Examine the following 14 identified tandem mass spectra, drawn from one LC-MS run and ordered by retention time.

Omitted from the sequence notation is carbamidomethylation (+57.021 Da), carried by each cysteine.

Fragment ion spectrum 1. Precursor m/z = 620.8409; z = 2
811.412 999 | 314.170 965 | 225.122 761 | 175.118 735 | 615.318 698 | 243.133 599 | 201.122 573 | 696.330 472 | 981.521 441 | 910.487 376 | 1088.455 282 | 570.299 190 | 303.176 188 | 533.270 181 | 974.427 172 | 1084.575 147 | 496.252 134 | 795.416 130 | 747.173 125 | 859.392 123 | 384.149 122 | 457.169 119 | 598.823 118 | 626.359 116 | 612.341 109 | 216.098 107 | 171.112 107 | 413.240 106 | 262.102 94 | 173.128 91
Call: [+42.0106]-TVAVGRPQSQR - 99%
Intensity explained: 66%
Bond coverage: 6 of 10
Observed mass: 1239.667 Da
Ions assigned: 171.11 internal-VA, 175.12 y1, 216.10 internal-QS, 225.12 b2-H2O, 243.13 b2, 303.18 y2, 314.17 b3, 413.24 b4, 615.32 y5, 626.36 b6, 811.41 y7-NH3, 910.49 y8-NH3, 981.52 y9-NH3

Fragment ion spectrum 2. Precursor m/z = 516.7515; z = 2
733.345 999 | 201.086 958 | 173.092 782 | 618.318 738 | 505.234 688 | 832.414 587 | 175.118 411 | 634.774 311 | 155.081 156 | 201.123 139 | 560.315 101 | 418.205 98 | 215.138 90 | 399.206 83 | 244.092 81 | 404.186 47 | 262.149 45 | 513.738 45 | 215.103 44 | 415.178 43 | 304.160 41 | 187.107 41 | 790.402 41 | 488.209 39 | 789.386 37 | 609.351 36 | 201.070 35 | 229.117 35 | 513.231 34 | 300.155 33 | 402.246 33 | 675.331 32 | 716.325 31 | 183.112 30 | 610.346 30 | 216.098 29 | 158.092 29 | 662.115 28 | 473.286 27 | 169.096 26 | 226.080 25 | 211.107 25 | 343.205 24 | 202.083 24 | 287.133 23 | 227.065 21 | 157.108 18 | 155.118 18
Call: AEVDISNER - 99%
Intensity explained: 82%
Bond coverage: 7 of 8
Observed mass: 1031.488 Da
Ions assigned: 157.11 y1-H2O, 158.09 y1-NH3, 173.09 a2, 175.12 y1, 183.11 internal-IS-H2O, 187.11 internal-VD-CO, 201.09 b2, 201.12 internal-IS, 202.08 internal-SN, 211.11 internal-EV-H2O, 215.10 internal-VD, 216.10 internal-NE-CO, 226.08 internal-NE-H2O, 229.12 internal-EV, 244.09 internal-NE, 287.13 y2-NH3, 300.16 b3, 304.16 y2, 415.18 b4, 418.21 y3, 488.21 y4-NH3, 505.23 y4, 618.32 y5, 716.33 y6-NH3, 733.35 y6, 832.41 y7

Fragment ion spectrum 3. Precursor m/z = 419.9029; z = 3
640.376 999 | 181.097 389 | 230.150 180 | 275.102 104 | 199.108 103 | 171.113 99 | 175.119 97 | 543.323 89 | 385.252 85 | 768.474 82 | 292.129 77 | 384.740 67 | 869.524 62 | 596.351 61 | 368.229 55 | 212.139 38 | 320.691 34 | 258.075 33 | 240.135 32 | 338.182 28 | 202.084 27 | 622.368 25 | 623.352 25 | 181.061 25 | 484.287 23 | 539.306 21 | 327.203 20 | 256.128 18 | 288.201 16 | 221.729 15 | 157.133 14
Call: TPSGFKPVPTAR - 90%
Intensity explained: 71%
Bond coverage: 5 of 11
Observed mass: 1256.687 Da
Ions assigned: 171.11 a2, 175.12 y1, 181.10 b2-H2O, 199.11 b2, 292.13 internal-SGF, 320.69 y6^2, 384.74 y7^2, 543.32 y5, 622.37 y6-H2O, 623.35 y6-NH3, 640.38 y6, 768.47 y7

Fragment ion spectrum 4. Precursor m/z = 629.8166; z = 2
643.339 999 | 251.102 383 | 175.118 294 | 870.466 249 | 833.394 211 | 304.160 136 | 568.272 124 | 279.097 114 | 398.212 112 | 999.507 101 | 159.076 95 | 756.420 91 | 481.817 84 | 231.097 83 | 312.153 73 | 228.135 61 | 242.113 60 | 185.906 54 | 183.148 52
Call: SATENLPIEER - 99%
Intensity explained: 64%
Bond coverage: 7 of 10
Observed mass: 1257.619 Da
Ions assigned: 159.08 b2, 175.12 y1, 228.14 internal-NL, 231.10 internal-TE, 242.11 b3-H2O, 304.16 y2, 643.34 y5, 756.42 y6, 870.47 y7, 999.51 y8

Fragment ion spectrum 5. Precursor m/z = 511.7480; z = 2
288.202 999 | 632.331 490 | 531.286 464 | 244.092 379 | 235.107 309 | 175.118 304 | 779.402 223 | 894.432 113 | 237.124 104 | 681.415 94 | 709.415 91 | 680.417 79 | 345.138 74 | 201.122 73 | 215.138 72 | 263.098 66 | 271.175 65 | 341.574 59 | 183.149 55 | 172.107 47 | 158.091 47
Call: GADFTGADLR - 99%
Intensity explained: 75%
Bond coverage: 6 of 9
Observed mass: 1021.481 Da
Ions assigned: 158.09 y1-NH3, 175.12 y1, 244.09 b3, 271.18 y2-NH3, 288.20 y2, 345.14 internal-TGAD, 531.29 y5, 632.33 y6, 779.40 y7, 894.43 y8

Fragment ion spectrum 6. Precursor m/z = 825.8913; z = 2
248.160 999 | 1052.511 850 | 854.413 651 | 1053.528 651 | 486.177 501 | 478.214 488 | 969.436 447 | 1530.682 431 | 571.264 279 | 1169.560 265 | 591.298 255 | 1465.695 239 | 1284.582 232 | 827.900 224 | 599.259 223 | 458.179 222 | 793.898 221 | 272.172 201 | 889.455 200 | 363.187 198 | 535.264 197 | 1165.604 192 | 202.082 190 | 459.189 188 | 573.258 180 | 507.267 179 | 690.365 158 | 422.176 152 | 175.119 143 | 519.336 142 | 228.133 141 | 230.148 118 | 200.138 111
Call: SNM[+15.9949]HIYAQVIDDTK - 99%
Intensity explained: 49%
Bond coverage: 9 of 13
Observed mass: 1649.768 Da
Ions assigned: 200.14 internal-QV-CO, 202.08 b2, 228.13 internal-QV, 230.15 y2-H2O, 248.16 y2, 363.19 y3, 422.18 b4-CH4SO, 458.18 a4, 478.21 y4, 486.18 b4, 535.26 b5-CH4SO, 571.26 a5, 591.30 y5, 599.26 b5, 690.37 y6, 793.90 prec-CH4SO^2, 889.46 y8, 1165.60 y10

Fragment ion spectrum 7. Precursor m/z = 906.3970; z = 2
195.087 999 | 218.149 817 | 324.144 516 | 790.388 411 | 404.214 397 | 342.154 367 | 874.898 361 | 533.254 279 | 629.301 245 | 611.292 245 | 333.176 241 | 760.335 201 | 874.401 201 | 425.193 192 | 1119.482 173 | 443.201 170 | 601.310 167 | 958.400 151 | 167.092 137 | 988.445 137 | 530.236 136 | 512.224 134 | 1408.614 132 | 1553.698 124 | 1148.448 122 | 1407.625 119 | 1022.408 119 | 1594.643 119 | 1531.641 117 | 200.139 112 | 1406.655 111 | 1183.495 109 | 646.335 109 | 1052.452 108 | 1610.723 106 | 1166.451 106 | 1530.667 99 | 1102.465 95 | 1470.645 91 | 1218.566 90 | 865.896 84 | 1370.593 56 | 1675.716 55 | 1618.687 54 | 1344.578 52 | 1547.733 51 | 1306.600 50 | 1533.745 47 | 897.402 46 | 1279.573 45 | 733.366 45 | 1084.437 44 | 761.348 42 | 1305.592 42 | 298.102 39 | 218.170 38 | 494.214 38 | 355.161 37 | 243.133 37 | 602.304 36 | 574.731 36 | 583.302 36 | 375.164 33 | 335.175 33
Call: HGFTSVMM[+15.9949]DGSLEADAK - 99%
Intensity explained: 82%
Bond coverage: 13 of 16
Observed mass: 1810.779 Da
Ions assigned: 167.09 a2, 195.09 b2, 200.14 y2-H2O, 218.15 y2, 243.13 internal-LE, 324.14 b3-H2O, 333.18 y3, 342.15 b3, 404.21 y4, 425.19 b4-H2O, 443.20 b4, 512.22 b5-H2O, 530.24 b5, 533.25 y5, 574.73 b11-H2O^2, 601.31 a6, 611.29 b6-H2O, 629.30 b6, 646.34 y6, 733.37 y7, 760.34 b7, 790.39 y8, 874.40 prec-CH4SO^2, 874.90 prec-CH4SO^2 iso1, 897.40 prec-H2O^2, 958.40 b9-CH4SO, 1022.41 b9, 1052.45 y10, 1148.45 b11-H2O, 1166.45 b11, 1183.50 y11, 1218.57 y12-CH4SO, 1305.59 y13-CH4SO, 1306.60 y13-CH4SO iso1, 1344.58 b13-CH4SO, 1470.65 y14, 1553.70 y15-CH4SO, 1594.64 b15, 1610.72 y16-CH4SO

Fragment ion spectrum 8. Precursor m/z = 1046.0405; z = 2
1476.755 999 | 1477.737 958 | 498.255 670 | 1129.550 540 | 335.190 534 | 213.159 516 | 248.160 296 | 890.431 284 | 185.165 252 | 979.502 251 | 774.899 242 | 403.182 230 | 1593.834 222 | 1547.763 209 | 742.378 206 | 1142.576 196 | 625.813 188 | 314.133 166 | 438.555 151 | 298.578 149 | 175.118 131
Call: IVTTEAPIHSSNVMLYSTK - 99%
Intensity explained: 66%
Bond coverage: 9 of 18
Observed mass: 2090.066 Da
Ions assigned: 185.17 a2, 213.16 b2, 248.16 y2, 335.19 y3, 403.18 internal-TTEA, 498.26 y4, 625.81 b12^2, 742.38 y6, 1129.55 y10, 1476.76 y13, 1547.76 y14, 1593.83 b15

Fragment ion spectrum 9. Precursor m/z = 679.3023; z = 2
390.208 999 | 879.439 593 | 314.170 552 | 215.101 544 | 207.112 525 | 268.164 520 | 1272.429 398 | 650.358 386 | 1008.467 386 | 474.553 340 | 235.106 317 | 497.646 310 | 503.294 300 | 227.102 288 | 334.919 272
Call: DSFENDFIASGR - 90%
Intensity explained: 40%
Bond coverage: 5 of 11
Observed mass: 1356.590 Da
Ions assigned: 390.21 y4, 503.29 y5, 650.36 y6, 879.44 y8, 1008.47 y9

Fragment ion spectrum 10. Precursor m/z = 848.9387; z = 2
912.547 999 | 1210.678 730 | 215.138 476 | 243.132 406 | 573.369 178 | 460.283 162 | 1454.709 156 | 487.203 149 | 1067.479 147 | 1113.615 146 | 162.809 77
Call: LEEDPSNPELILTAR - 90%
Intensity explained: 90%
Bond coverage: 6 of 14
Observed mass: 1695.863 Da
Ions assigned: 215.14 a2, 243.13 b2, 460.28 y4, 487.20 b4, 573.37 y5, 912.55 y8, 1113.62 y10, 1210.68 y11

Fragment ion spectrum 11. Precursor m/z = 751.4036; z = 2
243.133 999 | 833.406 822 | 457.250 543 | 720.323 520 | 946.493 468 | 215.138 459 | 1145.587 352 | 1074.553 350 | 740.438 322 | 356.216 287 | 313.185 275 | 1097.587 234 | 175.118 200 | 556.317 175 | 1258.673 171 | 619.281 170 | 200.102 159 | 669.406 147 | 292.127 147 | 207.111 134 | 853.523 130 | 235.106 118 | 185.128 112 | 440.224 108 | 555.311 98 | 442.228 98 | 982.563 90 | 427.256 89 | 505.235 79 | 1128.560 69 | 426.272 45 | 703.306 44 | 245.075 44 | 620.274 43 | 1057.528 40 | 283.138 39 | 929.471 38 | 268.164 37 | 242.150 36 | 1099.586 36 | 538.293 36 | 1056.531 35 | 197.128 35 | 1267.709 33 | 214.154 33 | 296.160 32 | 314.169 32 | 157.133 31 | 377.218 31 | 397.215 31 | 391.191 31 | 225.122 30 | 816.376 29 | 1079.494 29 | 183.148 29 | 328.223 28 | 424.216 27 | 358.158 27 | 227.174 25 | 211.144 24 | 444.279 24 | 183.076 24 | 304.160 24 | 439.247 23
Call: AYGIDEIALVPGQR - 99%
Intensity explained: 45%
Bond coverage: 10 of 13
Observed mass: 1500.793 Da
Ions assigned: 157.13 internal-IA-CO, 175.12 y1, 185.13 internal-IA, 197.13 internal-VP, 207.11 a2, 235.11 b2, 245.08 internal-DE, 283.14 internal-PGQ, 292.13 b3, 296.16 internal-EIA-H2O, 314.17 internal-EIA, 358.16 internal-IDE, 440.22 y4-NH3, 457.25 y4, 556.32 y5, 669.41 y6, 740.44 y7, 833.41 b8, 853.52 y8, 946.49 b9, 982.56 y9, 1097.59 y10, 1267.71 y12
Likely co-fragmented peptide: LEIAQILTNNSER (2+), giving 243.13 b2, 304.16 y2, 356.22 b3, 391.19 y3, 427.26 b4, 505.24 y4, 555.31 b5, 619.28 y5, 720.32 y6, 1074.55 y9, 1145.59 y10, 1258.67 y11

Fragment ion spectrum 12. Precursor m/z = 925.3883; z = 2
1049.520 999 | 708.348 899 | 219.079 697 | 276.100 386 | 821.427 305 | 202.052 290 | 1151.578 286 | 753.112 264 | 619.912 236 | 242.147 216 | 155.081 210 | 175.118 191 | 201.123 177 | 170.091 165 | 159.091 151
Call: AM[+15.9949]GYDSCPMIGFDIEK - 90%
Intensity explained: 64%
Bond coverage: 5 of 15
Observed mass: 1848.762 Da
Ions assigned: 155.08 b2-CH4SO, 219.08 b2, 276.10 b3, 708.35 y6, 821.43 y7, 1049.52 y9

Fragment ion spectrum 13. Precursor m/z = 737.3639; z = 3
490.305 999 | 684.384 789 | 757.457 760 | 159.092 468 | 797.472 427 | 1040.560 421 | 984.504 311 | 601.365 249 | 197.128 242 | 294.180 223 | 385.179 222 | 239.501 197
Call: VGPM[+15.9949]NNGDGLAQGWLGHPVFK - 90%
Intensity explained: 67%
Bond coverage: 6 of 20
Observed mass: 2209.070 Da
Ions assigned: 159.09 W immonium, 197.13 y3^2, 294.18 y2, 490.31 y4, 684.38 y6, 797.47 y7, 1040.56 y9

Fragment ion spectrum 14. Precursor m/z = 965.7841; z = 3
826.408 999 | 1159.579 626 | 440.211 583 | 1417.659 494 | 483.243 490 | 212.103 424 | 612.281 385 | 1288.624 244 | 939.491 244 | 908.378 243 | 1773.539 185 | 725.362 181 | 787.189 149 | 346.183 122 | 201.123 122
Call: LGTM[+15.9949]GEYGTPNIDIEEGYITIEHNGR - 90%
Intensity explained: 92%
Bond coverage: 9 of 25
Observed mass: 2894.330 Da
Ions assigned: 212.10 internal-PN, 346.18 y3, 440.21 internal-PNID, 483.24 y4, 612.28 y5, 725.36 y6, 826.41 y7, 908.38 b9-H2O, 939.49 y8, 1159.58 y10, 1288.62 y11, 1417.66 y12

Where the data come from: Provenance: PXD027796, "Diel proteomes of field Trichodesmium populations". Field populations of the nitrogen-fixing cyanobacterium Trichodesmium were sampled over a diel cycle in the subtropical Atlantic to follow day-night oscillations of the proteome. Colonies were collected in biological triplicate at several time points, and the study asks how photosynthesis and nitrogen fixation can occur together during the day. Conditions of this sample: organism: Trichodesmium; material: colonies of mixed morphology; setting: open ocean surface, subtropical Atlantic; extract: SDS protein extract, tryptic digest. Digest: trypsin. Acquisition instrument: Q Exactive HF.